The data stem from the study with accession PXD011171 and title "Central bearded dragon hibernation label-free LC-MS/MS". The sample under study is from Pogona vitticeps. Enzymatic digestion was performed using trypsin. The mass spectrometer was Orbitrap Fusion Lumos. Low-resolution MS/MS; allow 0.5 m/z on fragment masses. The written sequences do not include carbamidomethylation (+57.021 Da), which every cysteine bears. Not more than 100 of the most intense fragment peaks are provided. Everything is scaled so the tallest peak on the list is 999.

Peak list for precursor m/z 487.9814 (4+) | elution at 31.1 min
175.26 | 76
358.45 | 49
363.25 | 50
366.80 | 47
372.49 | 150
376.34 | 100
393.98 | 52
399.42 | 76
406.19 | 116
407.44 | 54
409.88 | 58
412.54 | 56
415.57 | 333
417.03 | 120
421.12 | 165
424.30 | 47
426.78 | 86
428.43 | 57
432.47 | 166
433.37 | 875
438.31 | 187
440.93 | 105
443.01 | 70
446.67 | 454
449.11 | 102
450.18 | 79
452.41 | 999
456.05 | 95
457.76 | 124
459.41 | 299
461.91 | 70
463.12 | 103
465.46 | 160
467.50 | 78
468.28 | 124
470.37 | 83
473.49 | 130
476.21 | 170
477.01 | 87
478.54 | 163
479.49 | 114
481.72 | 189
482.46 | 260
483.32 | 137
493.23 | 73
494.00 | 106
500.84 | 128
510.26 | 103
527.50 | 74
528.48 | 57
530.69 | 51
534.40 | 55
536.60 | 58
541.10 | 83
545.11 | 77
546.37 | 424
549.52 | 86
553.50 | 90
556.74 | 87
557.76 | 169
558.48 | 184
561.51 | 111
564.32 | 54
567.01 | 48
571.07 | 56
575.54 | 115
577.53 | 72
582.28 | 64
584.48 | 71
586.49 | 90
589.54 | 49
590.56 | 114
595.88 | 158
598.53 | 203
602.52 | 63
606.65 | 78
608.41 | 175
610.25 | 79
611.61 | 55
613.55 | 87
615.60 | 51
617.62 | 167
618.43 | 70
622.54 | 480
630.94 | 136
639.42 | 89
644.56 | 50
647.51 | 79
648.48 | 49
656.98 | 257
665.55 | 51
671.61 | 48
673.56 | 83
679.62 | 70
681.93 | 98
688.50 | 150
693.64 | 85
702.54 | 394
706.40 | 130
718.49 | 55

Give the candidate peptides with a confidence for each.
YKDAARSHANECLGSNR
Certainty: high, 99%

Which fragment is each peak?
y1 = 175.26, y3 = 376.34, b3 = 407.44, b11 3+ or y11 3+ = 415.57, y4 = 433.37, b8 2+ = 465.46, y5 = 546.37, b11 2+ = 622.54, b6-NH3 or y6-H2O = 688.50, b12 2+ = 702.54, y6 = 706.40